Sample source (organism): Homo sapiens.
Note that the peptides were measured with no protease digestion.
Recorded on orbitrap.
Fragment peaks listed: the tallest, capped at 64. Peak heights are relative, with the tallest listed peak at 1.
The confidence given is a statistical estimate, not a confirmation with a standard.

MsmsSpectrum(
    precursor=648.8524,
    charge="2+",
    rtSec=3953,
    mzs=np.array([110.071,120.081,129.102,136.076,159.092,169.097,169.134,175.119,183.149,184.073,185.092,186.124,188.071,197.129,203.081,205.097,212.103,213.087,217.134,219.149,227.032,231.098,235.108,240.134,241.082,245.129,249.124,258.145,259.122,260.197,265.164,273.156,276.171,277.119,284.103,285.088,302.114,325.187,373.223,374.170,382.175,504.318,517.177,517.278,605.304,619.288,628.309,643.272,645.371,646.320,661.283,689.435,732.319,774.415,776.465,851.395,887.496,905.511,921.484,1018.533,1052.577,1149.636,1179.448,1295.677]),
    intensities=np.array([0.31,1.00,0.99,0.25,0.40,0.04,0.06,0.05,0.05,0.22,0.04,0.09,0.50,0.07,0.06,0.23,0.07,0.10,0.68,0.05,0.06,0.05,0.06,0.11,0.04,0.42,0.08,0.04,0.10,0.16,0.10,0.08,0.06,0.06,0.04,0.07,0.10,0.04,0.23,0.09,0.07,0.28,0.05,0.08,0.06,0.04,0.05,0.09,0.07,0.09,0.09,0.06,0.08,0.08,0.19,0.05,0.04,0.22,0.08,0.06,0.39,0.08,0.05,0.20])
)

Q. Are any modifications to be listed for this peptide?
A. The answer is no.

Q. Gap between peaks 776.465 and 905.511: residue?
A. The gap amounts to 129.046; the matching residue is glutamate (E) at residue mass 129.043.

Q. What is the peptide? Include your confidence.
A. {"FPFESGKPFKI": "99%"}

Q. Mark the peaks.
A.
120.081 immonium F
217.134 a2
245.129 b2
260.197 y2
273.156 internal SGK
373.223 internal KPF
374.170 internal PFE
504.318 y4
646.320 internal PFESGK
689.435 y6
776.465 y7
887.496 y8-H2O
905.511 y8
1052.577 y9
1149.636 y10

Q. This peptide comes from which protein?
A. Galectin-3 (LGALS3, P17931), residues 190 to 200.

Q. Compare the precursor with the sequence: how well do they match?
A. We calculate m/z 648.8530, so the error is -0.9 ppm.

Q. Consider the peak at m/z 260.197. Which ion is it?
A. Peak at m/z 260.197, assigned y2: the last 2 residues (KI), charge 1+.

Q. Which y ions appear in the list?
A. y2, y4, y6, y7, y8, y9 and y10.